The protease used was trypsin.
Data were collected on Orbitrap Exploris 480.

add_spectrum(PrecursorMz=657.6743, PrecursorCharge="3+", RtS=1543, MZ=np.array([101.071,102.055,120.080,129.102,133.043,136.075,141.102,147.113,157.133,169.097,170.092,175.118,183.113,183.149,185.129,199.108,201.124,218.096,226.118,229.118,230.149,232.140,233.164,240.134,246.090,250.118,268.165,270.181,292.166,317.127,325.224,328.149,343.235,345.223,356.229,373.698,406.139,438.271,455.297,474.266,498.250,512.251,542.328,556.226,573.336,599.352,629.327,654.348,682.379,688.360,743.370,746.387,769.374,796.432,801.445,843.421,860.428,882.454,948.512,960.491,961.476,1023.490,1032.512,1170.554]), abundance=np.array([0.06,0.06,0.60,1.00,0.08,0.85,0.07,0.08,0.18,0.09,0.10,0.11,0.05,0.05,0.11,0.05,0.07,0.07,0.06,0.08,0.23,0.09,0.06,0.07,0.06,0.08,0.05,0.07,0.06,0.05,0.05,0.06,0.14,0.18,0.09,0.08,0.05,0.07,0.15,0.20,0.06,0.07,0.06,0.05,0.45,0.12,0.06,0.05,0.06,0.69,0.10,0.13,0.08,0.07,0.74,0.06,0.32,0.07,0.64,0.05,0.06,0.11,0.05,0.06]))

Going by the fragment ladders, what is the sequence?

Precursor record: m/z 657.6743 | charge 3+ | neutral mass 1970.001 Da.

From the C-terminus, the y series, with water plus one proton (19.018) as its origin:
y1 175.118: +156.100 = R
y2 232.140: +57.022 = G
y3 345.223: +113.083 = L/I
y4 474.266: +129.043 = E
y5 573.336: +99.070 = V
y6 688.360: +115.024 = D
y7 801.445: +113.085 = L/I
y8 948.512: +147.067 = F
What remains between the final y ion and the whole peptide (MH+)? 1022.50 = a stretch that the mass alone does not identify

b ions, from the N-terminus, starting at a proton (1.007):
b? 356.229: +355.222 = a stretch that the mass alone does not identify
b? 455.297: +99.068 = V
b? 542.328: +87.031 = S
b? 599.352: +57.024 = G
b? 746.387: +147.035 = M(+15.99)
b? 860.428: +114.041 = N
b? 1023.490: +163.062 = Y
b? 1170.554: +147.064 = F

The steps fix {355.222}VSGM[Oxidation]NYFLDVELGR, where a mass stands for residues that they leave open. Any L could be I.

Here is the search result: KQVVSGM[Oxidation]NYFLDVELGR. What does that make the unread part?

The gap of 355.222 is KQV, calculated 355.222.
The peptide's calculated mass is 1969.993 Da.

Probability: 99%
Peak annotations: 101.071 is immonium Q, 102.055 is immonium E, 120.080 is b2-H2O++, 136.075 is immonium Y, 175.118 is y1, 201.124 is internal LD-CO, 229.118 is internal LD, 232.140 is y2, 240.134 is b2-NH3, 345.223 is y3, 356.229 is b3, 373.698 is b7++, 406.139 is internal SGM[Oxidation]N, 438.271 is b4-NH3, 455.297 is b4, 474.266 is y4, 512.251 is b9++, 542.328 is b5, 573.336 is y5, 599.352 is b6, 688.360 is y6, 746.387 is b7, 796.432 is b8-CH4SO, 801.445 is y7, 860.428 is b8, 948.512 is y8, 1023.490 is b9, 1170.554 is b10